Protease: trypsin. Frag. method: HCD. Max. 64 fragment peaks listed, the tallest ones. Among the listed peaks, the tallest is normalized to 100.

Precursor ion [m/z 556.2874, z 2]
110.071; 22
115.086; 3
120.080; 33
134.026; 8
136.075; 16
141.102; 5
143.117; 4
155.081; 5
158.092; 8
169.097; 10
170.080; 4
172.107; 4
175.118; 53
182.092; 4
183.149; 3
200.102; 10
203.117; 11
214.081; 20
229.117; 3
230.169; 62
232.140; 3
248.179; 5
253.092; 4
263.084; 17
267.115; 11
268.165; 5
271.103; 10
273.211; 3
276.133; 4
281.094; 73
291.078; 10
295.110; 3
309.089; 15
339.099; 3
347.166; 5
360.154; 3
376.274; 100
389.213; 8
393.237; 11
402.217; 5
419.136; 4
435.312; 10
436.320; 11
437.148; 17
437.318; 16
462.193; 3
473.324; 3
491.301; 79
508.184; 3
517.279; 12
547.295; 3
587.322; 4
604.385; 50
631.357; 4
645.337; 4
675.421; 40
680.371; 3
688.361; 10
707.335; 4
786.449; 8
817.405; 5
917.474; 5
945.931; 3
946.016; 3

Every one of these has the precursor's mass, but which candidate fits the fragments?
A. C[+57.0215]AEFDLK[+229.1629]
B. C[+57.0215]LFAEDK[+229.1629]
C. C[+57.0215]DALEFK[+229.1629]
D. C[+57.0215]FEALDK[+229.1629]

(D)

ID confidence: probable, 95%
Assignments:
- 376.274: y1
- 491.301: y2
- 604.385: y3
- 675.421: y4
- 437.148: b3
- 508.184: b4
- 786.449: y5-H2O
- 419.136: b3-H2O
- 120.080: imm(F)
- 230.169: cleaved tag